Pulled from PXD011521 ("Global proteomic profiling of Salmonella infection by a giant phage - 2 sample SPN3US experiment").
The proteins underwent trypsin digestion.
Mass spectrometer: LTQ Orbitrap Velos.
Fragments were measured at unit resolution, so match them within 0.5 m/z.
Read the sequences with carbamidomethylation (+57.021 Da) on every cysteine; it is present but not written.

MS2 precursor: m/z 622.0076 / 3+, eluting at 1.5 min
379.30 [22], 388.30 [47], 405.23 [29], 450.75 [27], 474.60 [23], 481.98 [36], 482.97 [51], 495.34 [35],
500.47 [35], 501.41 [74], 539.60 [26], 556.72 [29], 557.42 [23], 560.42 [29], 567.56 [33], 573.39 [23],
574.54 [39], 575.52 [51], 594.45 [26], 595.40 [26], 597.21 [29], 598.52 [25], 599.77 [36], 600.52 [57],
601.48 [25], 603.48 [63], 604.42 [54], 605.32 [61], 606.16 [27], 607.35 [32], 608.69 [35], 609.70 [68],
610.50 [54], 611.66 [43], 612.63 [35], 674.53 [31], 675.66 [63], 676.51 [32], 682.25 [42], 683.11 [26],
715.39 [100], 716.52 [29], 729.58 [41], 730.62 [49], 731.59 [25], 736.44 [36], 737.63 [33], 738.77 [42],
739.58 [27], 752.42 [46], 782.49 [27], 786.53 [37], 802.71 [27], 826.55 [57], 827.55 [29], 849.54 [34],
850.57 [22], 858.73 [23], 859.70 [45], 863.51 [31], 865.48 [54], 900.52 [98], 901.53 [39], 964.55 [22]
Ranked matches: not identified
Measured neutral mass: 1863.001 Da